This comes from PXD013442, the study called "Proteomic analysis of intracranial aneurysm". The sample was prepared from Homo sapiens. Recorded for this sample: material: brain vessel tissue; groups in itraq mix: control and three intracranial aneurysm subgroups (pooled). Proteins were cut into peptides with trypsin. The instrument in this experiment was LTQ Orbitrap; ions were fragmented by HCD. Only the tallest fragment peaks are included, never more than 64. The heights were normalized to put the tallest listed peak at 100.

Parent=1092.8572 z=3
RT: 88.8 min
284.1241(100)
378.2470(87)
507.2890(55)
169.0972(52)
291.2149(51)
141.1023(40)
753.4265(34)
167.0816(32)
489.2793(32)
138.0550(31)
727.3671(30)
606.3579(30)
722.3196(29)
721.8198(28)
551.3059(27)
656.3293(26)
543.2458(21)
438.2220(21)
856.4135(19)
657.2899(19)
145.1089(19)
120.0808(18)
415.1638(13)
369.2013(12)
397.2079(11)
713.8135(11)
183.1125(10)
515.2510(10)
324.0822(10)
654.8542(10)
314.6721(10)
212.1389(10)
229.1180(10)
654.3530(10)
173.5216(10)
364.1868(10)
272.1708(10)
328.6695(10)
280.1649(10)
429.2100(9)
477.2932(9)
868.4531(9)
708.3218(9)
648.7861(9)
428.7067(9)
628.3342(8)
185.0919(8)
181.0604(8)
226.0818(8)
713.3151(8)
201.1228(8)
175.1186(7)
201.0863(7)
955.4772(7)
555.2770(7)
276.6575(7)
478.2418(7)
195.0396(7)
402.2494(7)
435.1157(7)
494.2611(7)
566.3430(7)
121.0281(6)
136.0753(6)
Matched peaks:
291.2149	y1
378.2470	y2
507.2890	y3
606.3579	y4
753.4265	y5
868.4531	y6
654.3530	y11(2+)
369.2013	b2
543.2458	b3
656.3293	b4
328.6695	b4(2+)
727.3671	b5
364.1868	b5(2+)
856.4135	b6
428.7067	b6(2+)
955.4772	b7
478.2418	b7(2+)
721.8198	b11(2+)
489.2793	y3-H2O
648.7861	b10-NH3(2+)
515.2510	a3
628.3342	a4
141.1023	int(PA-CO)
167.0816	int(PS-H2O)
169.0972	int(PA)
183.1125	int(SL-H2O)
185.0919	int(PS)
201.0863	int(AE)
201.1228	int(SL)
229.1180	int(EV)
284.1241	int(PAD)
397.2079	int(PADL)
415.1638	int(MPAD)
494.2611	int(PADLP)
555.2770	int(PSLAAD)
120.0808	F immonium
145.1089	whole tag
429.2100	b6(2+) isotope
654.8542	y11(2+) isotope
722.3196	b11(2+) isotope
Putative IDs: {"[+144.1021]-SHC[+71.0371]IAEVENDEMPADLPSLAADFVESK[+144.1021]": "fairly high"}
Elemental formula: C135[13C]6H222N34[15N]2O49S2
Mass error: -2.2 ppm
Explained intensity: 78%
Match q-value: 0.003
Protein match: Albumin (ALB, P02768)
Organism: Homo sapiens